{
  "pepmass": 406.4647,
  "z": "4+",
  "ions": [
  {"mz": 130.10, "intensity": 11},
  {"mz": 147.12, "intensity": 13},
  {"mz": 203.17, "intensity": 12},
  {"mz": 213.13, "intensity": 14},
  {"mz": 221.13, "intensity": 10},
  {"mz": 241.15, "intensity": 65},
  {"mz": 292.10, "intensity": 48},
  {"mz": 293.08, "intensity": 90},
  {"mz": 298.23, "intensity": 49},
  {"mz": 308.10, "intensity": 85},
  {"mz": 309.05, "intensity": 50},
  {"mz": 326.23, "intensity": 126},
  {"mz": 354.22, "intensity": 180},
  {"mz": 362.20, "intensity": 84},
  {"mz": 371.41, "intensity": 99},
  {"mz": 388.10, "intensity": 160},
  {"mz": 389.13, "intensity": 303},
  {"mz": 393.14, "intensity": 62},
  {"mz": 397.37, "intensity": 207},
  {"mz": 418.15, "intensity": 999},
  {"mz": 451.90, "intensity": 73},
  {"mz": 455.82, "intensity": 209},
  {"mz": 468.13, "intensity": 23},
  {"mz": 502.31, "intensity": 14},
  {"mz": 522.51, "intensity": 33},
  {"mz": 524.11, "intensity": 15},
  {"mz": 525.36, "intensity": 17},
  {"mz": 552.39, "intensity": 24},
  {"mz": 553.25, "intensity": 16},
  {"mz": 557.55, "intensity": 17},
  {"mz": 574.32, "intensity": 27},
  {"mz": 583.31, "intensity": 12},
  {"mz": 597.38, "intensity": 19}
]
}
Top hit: EEISDQKPIEH(cam)IK [40%] / EEISDQKPIE(cam)HIK [30%]
Observed mass: 1621.830 Da
Assignments (top candidate): y4++ at 292.10, y6++ at 397.37, y7+++ at 308.10, y9+++ at 389.13, y10+++ at 418.15, b5 at 574.32, b2-H2O at 241.15, b3-H2O at 354.22

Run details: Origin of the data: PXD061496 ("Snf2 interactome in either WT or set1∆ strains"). The specimen is from Saccharomyces cerevisiae. Sample details: material: Snf2-GFP affinity purification; extract: GFP nanobody pull-down, in-gel trypsin digest. Proteins were digested with trypsin. Instrument = Orbitrap Fusion. Fragment tolerance: 0.5 m/z.